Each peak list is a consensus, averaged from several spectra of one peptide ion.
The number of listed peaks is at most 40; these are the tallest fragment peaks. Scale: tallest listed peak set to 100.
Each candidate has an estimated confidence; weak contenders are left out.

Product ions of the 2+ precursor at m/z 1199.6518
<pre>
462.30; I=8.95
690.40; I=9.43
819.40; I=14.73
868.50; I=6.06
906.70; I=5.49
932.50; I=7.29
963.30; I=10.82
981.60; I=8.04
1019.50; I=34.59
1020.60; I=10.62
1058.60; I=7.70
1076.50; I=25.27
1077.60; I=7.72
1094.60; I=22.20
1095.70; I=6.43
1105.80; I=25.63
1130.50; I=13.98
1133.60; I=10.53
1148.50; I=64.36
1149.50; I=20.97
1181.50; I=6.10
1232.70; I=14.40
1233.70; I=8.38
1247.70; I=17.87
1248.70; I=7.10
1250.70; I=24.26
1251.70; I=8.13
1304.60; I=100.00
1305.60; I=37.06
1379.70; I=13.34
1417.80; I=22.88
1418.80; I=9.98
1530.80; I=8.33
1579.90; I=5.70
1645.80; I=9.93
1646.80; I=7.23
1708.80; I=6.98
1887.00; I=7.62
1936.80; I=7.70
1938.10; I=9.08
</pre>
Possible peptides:
  TSPLLLQDLLGVESLEDIDSLK | 99%
Modified residues: none
Formula: C106H180N24O38
Calculated mass: 2397.2890 Da
Intensity explained: 90%
Backbone bonds with an ion: 13 of 21
Protein: Uncharacterized protein C4.03c (SPBC4.03c, Q9USS7)
Organism: Schizosaccharomyces pombe
Interpreted peaks: [(462.30, "y4+"), (690.40, "y6+"), (819.40, "y7+"), (868.50, "b8+"), (932.50, "y8+"), (981.60, "b9+"), (1019.50, "y9+"), (1020.60, "y9+ isotope"), (1076.50, "b10-H2O+"), (1094.60, "b10+"), (1095.70, "b10+ isotope"), (1105.80, "y20++"), (1130.50, "y10-H2O+"), (1133.60, "b11-H2O+"), (1148.50, "y10+"), (1149.50, "y10+ isotope"), (1232.70, "b12-H2O+"), (1247.70, "y11+"), (1248.70, "y11+ isotope"), (1250.70, "b12+"), (1251.70, "b12+ isotope"), (1304.60, "y12+"), (1305.60, "y12+ isotope"), (1379.70, "b13+"), (1417.80, "y13+"), (1418.80, "y13+ isotope"), (1530.80, "y14+"), (1579.90, "b15+"), (1645.80, "y15+"), (1646.80, "y15+ isotope"), (1708.80, "b16+"), (1887.00, "y17+")]

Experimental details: Source organism: Schizosaccharomyces pombe. Fragmentation method: CID. Expect fragment mass errors of up to 0.5 m/z.